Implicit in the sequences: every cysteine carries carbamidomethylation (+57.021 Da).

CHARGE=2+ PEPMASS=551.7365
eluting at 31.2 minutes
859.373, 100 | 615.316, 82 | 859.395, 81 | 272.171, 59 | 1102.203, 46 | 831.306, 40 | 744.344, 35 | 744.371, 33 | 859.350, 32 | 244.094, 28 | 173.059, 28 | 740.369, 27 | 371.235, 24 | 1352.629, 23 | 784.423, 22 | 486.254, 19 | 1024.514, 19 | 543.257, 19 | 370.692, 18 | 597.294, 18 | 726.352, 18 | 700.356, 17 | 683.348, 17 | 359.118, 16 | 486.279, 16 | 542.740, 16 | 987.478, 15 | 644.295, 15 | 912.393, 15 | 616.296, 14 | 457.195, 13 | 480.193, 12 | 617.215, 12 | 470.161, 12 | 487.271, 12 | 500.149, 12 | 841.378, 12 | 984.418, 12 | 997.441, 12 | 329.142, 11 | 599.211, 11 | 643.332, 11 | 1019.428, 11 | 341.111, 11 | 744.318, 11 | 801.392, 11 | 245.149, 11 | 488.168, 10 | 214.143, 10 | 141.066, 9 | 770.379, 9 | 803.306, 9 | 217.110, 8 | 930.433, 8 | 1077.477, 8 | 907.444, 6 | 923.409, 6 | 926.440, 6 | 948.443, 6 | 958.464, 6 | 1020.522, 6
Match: DGADEEDVPR (0.99)
Modified residues: none | Monoisotopic mass: 1101.4574 Da | Share of listed intensity explained: 46% | Source protein: Transient receptor potential cation channel subfamily M member 2 (D915_001139, A0A4E0RJQ9) | Organism: Fasciola hepatica | Neutral mass: 1101.458 Da
Annotated peaks: 272.171 -> y2, 371.235 -> y3, 615.316 -> y5, 744.344 -> y6, 859.373 -> y7, 930.433 -> y8, 173.059 -> b2, 244.094 -> b3, 359.118 -> b4, 488.168 -> b5, 617.215 -> b6, 831.306 -> b8, 597.294 -> y5-H2O, 726.352 -> y6-H2O, 841.378 -> y7-H2O, 912.393 -> y8-H2O, 457.195 -> y8-NH3 2+, 341.111 -> b4-H2O, 803.306 -> a8, 542.740 -> parent-H2O 2+

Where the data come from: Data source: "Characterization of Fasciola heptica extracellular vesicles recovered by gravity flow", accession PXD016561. The specimen is from Fasciola hepatica. Extracellular vesicles from 5 h adult worm excretory-secretory culture, concentrated by gravity flow dialysis (1000 kDa) and 0.2 µm filtered; in-solution trypsin digestion, C18 stage tip, nanoLC-ESI-MS/MS on Orbitrap Fusion, Mascot/Scaffold search. Conditions of this sample: material: extracellular vesicles from excretory-secretory products; time: adult stage, 5 h culture; extract: gravity flow dialysis isolation. Proteins were digested with trypsin.